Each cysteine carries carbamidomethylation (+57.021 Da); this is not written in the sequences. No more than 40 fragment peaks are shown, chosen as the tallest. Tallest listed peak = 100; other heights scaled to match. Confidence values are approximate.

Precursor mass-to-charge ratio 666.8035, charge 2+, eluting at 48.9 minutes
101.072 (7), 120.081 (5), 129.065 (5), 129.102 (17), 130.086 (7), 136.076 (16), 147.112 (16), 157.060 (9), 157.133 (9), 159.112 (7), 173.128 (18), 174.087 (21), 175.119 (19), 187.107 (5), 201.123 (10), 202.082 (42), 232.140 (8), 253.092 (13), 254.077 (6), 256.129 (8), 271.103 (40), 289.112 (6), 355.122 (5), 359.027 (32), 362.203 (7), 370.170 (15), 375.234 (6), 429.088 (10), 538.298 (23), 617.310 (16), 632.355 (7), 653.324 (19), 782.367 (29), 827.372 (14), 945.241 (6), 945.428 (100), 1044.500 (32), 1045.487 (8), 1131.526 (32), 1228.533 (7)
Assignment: NSSVYEDYTVR
Assignment confidence: 0.90
Modifications: none
Molecular formula: C57H85N15O22
Calculated monoisotopic mass: 1331.5994 Da
Share of listed intensity explained: 67%
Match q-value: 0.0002
Protein's organism: Marchantia polymorpha
Precursor neutral mass: 1331.592 Da
Order taken from the database: N1-S2, T9-V10
Fragment ions: 136.076 is Imm-Y; 159.112 is internal SV-CO; 173.128 is internal TV-CO; 174.087 is a2; 175.119 is y1; 187.107 is internal SV; 201.123 is internal TV; 202.082 is b2; 271.103 is b3-H2O; 289.112 is b3; 370.170 is b4-H2O; 375.234 is y3; 538.298 is y4; 653.324 is y5; 782.367 is y6; 945.428 is y7; 1044.500 is y8; 1131.526 is y9

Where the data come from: This sample is of Marchantia polymorpha origin. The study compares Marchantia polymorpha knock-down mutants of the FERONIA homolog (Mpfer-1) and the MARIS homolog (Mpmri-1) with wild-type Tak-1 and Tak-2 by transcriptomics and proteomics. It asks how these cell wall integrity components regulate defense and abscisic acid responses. Sample details: run type: fraction series; material: thallus with rhizoids; pooled conditions: Tak-1, Tak-2, Mpfer-1, Mpmri-1; extract: strong cation exchange fractionation; fraction: SCX fraction 5. The peptides result from digestion with trypsin. Instrument: Q Exactive Plus (fragmentation by HCD).